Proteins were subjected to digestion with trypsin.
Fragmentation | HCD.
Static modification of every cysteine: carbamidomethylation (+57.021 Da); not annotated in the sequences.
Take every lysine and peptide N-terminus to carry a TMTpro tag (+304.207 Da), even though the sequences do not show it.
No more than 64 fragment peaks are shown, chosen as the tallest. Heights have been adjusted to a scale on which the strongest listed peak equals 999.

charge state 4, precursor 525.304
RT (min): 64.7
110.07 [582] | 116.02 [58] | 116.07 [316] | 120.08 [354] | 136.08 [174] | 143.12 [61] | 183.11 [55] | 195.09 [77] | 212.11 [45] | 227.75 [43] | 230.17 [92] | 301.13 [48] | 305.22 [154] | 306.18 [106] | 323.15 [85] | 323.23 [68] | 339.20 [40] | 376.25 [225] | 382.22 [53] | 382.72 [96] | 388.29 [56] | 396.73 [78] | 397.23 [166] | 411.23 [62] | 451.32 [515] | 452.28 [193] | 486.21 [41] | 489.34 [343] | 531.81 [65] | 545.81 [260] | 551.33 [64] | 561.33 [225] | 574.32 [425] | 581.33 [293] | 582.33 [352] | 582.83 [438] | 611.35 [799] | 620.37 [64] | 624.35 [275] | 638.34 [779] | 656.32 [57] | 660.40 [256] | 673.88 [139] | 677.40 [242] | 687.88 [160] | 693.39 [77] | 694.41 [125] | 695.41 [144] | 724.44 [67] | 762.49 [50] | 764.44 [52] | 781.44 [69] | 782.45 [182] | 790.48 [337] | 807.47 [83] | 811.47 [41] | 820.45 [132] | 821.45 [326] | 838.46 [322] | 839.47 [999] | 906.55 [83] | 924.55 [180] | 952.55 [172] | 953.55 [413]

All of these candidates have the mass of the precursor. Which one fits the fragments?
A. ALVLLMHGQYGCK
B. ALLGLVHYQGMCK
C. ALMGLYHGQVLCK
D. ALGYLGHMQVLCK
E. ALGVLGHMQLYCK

C

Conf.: 90%
Fragment matches: 451.32 = y1, 611.35 = y2, 306.18 = y2^2, 724.44 = y3, 376.25 = b1, 489.34 = b2, 620.37 = b3, 677.40 = b4, 790.48 = b5, 953.55 = b6, 545.81 = b7^2, 574.32 = b8^2, 638.34 = b9^2, 687.88 = b10^2, 762.49 = a5, 195.09 = HG internal, 301.13 = YH internal, 323.15 = HGQ internal, 486.21 = YHGQ internal, 110.07 = imm. H, 136.08 = imm. Y, 305.22 = intact tag